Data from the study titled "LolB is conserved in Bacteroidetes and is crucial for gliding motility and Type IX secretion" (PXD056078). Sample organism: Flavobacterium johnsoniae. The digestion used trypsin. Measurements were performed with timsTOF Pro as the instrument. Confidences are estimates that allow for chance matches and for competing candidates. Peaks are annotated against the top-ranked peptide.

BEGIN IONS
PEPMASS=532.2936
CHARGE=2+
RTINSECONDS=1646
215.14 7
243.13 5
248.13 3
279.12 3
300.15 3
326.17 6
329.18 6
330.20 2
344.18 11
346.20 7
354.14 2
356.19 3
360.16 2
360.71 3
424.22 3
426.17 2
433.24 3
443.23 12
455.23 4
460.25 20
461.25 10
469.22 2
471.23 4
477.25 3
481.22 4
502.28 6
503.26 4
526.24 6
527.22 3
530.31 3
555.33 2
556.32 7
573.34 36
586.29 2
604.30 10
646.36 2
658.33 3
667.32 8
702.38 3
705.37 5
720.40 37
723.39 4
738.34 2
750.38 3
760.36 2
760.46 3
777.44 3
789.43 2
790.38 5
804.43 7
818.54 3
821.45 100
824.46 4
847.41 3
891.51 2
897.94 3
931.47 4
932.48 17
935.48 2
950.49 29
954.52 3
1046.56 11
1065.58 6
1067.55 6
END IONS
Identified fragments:
- 460.25: y4
- 573.34: y5 +I
- 720.40: y6 +F
- 360.71: y6^2
- 821.45: y7 +T
- 950.49: y8 +E
- 243.13: b2 +LE
- 344.18: b3 +T
- 329.18: y3-NH3
- 443.23: y4-NH3
- 556.32: y5-NH3
- 804.43: y7-NH3
- 932.48: y8-H2O
- 326.17: b3-H2O
- 215.14: a2
- 356.19: internal-INQ
- 503.26: internal-FINQ
Interpretation: LETFINQAK
Match confidence: near certain
Mods: none | Molecular formula: C48H78N12O15 | Mass error: +1.6 ppm | Explained intensity: 63% | Cleavages seen: 5 of 8 | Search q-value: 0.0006